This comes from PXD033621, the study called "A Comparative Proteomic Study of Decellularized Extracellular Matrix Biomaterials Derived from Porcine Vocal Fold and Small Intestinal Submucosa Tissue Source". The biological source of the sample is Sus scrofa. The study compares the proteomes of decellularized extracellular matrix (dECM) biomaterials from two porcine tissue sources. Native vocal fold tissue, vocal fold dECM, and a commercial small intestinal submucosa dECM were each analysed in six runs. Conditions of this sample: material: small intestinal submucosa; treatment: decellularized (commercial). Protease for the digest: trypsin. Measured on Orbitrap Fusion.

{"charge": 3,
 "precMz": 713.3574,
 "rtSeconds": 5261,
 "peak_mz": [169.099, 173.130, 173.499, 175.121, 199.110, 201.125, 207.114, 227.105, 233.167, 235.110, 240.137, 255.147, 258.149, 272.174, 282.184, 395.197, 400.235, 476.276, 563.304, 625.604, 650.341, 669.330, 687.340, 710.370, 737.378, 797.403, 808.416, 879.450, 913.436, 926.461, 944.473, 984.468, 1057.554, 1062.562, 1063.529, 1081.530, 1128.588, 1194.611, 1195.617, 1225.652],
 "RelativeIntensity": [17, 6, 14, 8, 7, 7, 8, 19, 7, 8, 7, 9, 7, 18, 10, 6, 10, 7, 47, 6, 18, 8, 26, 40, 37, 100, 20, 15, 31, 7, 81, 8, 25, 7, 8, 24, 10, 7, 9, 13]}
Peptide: GKDGESLPEPALFSFYQPR
Chance of being right: 0.99
Modified residues: none
Precursor error: +1.1 ppm
Bonds covered: 11 of 18
Precursor neutral mass: 2137.050 Da
Residues whose order the peaks leave open: G1-L7, P8-E9
Annotation:
169.099  b2-NH3
173.130  int SL-CO
175.121  y1
199.110  int PE-CO
201.125  int SL
227.105  int PE
235.110  b5-H2O²⁺
255.147  y2-NH3
272.174  y2
282.184  int PAL
395.197  int PEPA
400.235  y3
563.304  y4
669.330  b7-H2O
687.340  b7
710.370  y5
797.403  y6
913.436  b9
926.461  y7-H2O
944.473  y7
1057.554  y8
1063.529  b11-H2O
1081.530  b11
1128.588  y9
1194.611  b12
1195.617  b12 M+1
1225.652  y10